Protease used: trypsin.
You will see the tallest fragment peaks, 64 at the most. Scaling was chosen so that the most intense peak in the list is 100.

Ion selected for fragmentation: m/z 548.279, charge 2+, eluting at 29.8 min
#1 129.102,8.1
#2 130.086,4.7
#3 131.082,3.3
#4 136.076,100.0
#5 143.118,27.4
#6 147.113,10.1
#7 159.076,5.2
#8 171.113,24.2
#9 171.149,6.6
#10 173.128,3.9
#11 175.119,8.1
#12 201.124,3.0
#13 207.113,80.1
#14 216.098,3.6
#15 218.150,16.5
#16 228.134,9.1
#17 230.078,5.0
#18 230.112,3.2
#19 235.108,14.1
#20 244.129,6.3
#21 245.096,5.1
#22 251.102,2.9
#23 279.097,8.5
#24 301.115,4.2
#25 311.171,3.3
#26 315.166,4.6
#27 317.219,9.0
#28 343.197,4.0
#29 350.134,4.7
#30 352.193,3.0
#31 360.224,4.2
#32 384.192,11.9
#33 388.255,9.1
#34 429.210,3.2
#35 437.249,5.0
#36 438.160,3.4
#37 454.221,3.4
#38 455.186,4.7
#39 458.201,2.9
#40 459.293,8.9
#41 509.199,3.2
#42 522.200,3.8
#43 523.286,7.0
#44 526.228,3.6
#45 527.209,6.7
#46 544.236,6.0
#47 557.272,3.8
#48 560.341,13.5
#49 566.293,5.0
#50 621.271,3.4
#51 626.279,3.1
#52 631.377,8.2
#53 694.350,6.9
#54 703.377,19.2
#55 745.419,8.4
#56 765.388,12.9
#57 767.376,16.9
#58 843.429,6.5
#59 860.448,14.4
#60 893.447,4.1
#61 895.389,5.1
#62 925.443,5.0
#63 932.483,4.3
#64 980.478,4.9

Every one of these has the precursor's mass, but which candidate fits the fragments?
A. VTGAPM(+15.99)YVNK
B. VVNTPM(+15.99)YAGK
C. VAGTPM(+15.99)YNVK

C

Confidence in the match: near certain
Peak assignments: y1-H2O at 129.102, y1-NH3 at 130.086, imm Y at 136.076, a2 at 143.118, y1 at 147.113, b2 at 171.113, b3 at 228.134, AGT internal at 230.112, b4-H2O at 311.171, y3-NH3 at 343.197, y6-CH4SO 2+ at 352.193, y3 at 360.224, y6 2+ at 384.192, y8-H2O 2+ at 454.221, PM(+15.99)YN internal at 522.200, y4 at 523.286, PM(+15.99)YNV internal at 621.271, y6-CH4SO at 703.377, y6 at 767.376, y8 at 925.443, y9-CH4SO at 932.483